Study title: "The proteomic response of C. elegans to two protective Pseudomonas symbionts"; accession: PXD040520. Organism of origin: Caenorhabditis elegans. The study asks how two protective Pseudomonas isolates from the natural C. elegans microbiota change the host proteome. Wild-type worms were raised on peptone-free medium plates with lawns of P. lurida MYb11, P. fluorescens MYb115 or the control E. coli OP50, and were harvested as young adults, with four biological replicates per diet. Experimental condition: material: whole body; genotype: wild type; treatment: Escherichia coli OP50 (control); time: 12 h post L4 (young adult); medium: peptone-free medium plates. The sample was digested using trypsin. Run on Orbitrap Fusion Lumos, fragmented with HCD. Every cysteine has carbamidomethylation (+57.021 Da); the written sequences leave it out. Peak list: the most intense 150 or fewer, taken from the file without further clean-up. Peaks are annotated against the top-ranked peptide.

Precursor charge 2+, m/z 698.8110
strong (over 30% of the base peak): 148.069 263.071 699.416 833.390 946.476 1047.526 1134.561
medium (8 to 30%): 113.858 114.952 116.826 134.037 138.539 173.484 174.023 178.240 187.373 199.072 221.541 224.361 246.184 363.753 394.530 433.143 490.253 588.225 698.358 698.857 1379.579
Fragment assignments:
- 199.07: b2-CH4SO
- 246.18: y2
- 263.07: b2
- 433.14: b4-H2O
- 490.25: y4
- 833.39: y7
- 946.48: y8
- 1047.53: y9
- 1134.56: y10
Likeliest peptide: M(ox)DSTLN(deam)EVEDVK
Certainty: 95%
Chemical formula: C56H93N13O26S
Theoretical neutral mass: 1395.6075 Da
Precursor mass error: -0.1 ppm
Intensity explained: 50%
Source protein: Protein disulfide-isomerase 2 (pdi-2, Q17770)
Position in protein: 421-432